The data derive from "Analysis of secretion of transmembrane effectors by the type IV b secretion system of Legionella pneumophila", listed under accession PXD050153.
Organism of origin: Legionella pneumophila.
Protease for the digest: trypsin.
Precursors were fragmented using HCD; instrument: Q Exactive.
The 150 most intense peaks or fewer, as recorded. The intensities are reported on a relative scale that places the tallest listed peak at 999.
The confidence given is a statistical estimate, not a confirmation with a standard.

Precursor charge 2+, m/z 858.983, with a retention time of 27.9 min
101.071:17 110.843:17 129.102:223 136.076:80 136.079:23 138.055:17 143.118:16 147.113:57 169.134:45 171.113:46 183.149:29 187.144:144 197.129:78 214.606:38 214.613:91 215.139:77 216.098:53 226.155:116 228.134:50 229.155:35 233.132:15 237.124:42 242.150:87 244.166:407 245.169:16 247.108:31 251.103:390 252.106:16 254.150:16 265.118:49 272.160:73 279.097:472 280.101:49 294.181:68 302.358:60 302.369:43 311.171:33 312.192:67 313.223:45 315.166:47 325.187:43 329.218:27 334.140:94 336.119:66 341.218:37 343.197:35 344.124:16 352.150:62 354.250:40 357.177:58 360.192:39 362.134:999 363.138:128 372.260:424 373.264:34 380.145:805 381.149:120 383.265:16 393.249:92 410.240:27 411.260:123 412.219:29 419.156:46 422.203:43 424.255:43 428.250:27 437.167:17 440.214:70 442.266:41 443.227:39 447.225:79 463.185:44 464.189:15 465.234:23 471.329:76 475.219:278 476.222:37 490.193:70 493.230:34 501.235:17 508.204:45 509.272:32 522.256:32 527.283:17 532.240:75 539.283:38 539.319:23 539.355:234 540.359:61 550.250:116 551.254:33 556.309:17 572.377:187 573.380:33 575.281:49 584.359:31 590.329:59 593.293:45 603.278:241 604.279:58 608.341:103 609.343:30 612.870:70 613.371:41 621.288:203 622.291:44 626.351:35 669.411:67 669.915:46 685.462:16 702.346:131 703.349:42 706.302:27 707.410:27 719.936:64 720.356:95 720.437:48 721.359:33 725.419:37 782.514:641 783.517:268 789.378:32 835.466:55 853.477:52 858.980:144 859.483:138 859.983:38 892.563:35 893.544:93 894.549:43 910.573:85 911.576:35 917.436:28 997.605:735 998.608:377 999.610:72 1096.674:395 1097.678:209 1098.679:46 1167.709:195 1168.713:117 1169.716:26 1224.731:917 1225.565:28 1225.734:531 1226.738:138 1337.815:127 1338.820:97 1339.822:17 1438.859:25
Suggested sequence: DYTIGAVSQPITVKPK (very high, 99%)
Calculated mass: 1715.9458 Da; Source protein: Membrane protein insertase YidC (yidC, Q5ZR81); Location: 291-306; Residues whose order the peaks leave open: D1-Y2
Peak identities: 101.07 (Q immonium), 129.10 (y(1)-H2O), 136.08 (Y immonium), 143.12 (internal IG-CO), 147.11 (y(1)), 171.11 (internal IG), 187.14 (internal TI-CO), 197.13 (internal TI-H2O), 215.14 (internal TI), 216.10 (internal SQ), 226.16 (y(2)-H2O), 228.13 (internal GAV), 237.12 (internal YT-CO), 242.15 (internal IGA), 244.17 (y(2)), 245.17 (y(2) M+1), 247.11 (internal YT-H2O), 251.10 (a(2)), 252.11 (a(2) M+1), 254.15 (internal TIG-H2O), 265.12 (internal YT), 272.16 (internal TIG), 279.10 (b(2)), 280.10 (b(2) M+1), 294.18 (internal PIT-H2O), 312.19 (internal PIT), 315.17 (internal VSQ), 329.22 (internal TVK), 341.22 (internal IGAV), 343.20 (internal TIGA), 352.15 (a(3)), 354.25 (y(3)-H2O), 362.13 (b(3)-H2O), 363.14 (b(3)-H2O M+1), 372.26 (y(3)), 373.26 (y(3) M+1), 380.15 (b(3)), 381.15 (b(3) M+1), 411.26 (internal PITV), 412.22 (internal VSQP), 465.23 (a(4)), 471.33 (y(4)), 475.22 (b(4)-H2O), 476.22 (b(4)-H2O M+1), 493.23 (b(4)), 522.26 (a(5)), 532.24 (b(5)-H2O), 539.36 (internal PITVK), 540.36 (internal PITVK M+1), 550.25 (b(5)), 551.25 (b(5) M+1), 572.38 (y(5)), 573.38 (y(5) M+1), 584.36 (y(11) 2+), 593.29 (a(6)), 603.28 (b(6)-H2O), 604.28 (b(6)-H2O M+1), 612.87 (y(12) 2+), 613.37 (y(12) 2+ M+1), 621.29 (b(6)), 622.29 (b(6) M+1), 669.41 (y(13) 2+), 669.92 (y(13) 2+ M+1), 685.46 (y(6)), 702.35 (b(7)-H2O), 703.35 (b(7)-H2O M+1), 719.94 (y(14) 2+), 720.36 (b(7)), 720.44 (y(14) 2+ M+1), 721.36 (b(7) M+1), 782.51 (y(7)), 783.52 (y(7) M+1), 789.38 (b(8)-H2O), 858.98 (parent 2+), 859.48 (parent 2+ M+1), 859.98 (parent 2+ M+2), 892.56 (y(8)-H2O), 893.54 (y(8)-NH3), 894.55 (y(8)-NH3 M+1), 910.57 (y(8)), 911.58 (y(8) M+1), 917.44 (b(9)-H2O), 997.61 (y(9)), 998.61 (y(9) M+1), 999.61 (y(9) M+2), 1096.67 (y(10)), 1097.68 (y(10) M+1), 1098.68 (y(10) M+2), 1167.71 (y(11)), 1168.71 (y(11) M+1), 1169.72 (y(11) M+2), 1224.73 (y(12)), 1225.73 (y(12) M+1), 1226.74 (y(12) M+2), 1337.82 (y(13)), 1338.82 (y(13) M+1), 1339.82 (y(13) M+2), 1438.86 (y(14))